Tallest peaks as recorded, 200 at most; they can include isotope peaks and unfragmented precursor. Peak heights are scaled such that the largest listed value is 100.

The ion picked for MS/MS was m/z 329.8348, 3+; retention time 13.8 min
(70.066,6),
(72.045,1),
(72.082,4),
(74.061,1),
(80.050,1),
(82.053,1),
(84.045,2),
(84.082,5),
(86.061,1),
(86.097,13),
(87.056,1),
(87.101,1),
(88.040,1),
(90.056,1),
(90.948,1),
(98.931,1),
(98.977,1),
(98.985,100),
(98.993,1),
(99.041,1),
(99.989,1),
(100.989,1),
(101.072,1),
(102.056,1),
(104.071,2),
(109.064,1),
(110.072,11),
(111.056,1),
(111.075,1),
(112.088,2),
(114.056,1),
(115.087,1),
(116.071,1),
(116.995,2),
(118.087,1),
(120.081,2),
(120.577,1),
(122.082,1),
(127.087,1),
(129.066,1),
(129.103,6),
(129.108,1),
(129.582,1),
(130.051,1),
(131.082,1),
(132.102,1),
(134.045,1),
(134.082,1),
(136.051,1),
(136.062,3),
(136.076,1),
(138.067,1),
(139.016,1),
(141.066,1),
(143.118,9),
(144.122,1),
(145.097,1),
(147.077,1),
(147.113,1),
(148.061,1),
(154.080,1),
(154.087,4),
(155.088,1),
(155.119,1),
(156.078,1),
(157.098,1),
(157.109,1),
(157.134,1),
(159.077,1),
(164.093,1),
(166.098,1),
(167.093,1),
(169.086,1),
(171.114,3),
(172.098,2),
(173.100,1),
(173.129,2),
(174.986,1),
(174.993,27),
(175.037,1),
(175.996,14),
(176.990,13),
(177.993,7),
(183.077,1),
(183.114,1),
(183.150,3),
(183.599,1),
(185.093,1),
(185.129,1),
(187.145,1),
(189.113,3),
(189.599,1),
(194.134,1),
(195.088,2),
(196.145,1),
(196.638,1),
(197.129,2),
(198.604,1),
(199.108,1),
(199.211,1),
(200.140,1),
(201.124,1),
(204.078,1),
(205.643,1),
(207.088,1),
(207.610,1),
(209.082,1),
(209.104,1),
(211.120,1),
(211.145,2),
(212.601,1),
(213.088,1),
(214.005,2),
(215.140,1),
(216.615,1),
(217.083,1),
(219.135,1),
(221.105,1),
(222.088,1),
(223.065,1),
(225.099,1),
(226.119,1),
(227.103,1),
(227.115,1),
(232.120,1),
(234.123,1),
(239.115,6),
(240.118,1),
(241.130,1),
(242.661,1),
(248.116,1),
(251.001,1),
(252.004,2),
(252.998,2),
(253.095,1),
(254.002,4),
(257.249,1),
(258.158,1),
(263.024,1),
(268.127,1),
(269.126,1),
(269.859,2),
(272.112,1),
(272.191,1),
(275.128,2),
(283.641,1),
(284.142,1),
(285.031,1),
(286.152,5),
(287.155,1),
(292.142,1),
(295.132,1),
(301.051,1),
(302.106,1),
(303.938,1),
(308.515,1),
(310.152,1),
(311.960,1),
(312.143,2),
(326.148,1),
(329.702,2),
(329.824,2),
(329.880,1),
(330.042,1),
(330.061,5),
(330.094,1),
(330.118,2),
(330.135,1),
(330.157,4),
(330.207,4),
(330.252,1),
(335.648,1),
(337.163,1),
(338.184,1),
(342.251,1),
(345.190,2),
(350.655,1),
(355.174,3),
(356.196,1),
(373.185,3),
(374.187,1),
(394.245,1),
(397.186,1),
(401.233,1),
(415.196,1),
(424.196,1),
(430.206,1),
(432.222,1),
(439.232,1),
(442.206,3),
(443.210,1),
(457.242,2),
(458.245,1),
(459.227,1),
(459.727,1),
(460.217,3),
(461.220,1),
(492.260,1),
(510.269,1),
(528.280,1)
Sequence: RESSATHSL
Confidence in the match: 99%
Elemental formula: C39H66N14O16
Source protein: Little elongation complex subunit 1 (ICE1, Q9Y2F5)
Position in protein: 450-458
Residues the ladder does not order: R1-E2
Fragment assignments: immonium T at 74.061; immonium E-H2O at 84.045; immonium L/I at 86.097; immonium L/I 13C at 87.101; immonium E at 102.056; immonium H at 110.072; immonium H 13C at 111.075; immonium R-NH3 at 112.088; y1 at 132.102; y2-H2O at 201.124; y2 at 219.135; a2 at 258.158; b2-NH3 at 269.126; b2 at 286.152; b2 13C at 287.155; y3-H2O at 338.184; a3 at 345.190; b3-H2O at 355.174; y3 at 356.196; b3 at 373.185; b3 13C at 374.187; a4 at 432.222; y4-H2O at 439.232; b4-H2O at 442.206; b4-H2O 13C at 443.210; y4 at 457.242; y4 13C at 458.245; b4 at 460.217; b4 13C at 461.220; y5-H2O at 510.269; y5 at 528.280

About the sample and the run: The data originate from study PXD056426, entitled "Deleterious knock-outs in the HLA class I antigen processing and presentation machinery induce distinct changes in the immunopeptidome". Sample from Homo sapiens. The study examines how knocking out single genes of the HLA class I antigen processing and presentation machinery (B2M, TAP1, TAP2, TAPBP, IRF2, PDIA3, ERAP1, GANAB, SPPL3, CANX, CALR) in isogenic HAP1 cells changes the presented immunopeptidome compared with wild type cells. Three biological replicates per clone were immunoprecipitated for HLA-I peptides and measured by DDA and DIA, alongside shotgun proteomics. Recorded for this sample: strain: HAP1; material: cultured cells; extract: HLA class I immunopeptides (W6/32 immunoprecipitation). No protease was used to prepare these peptides. For these measurements the instrument was Q Exactive HF and fragmentation was done by HCD.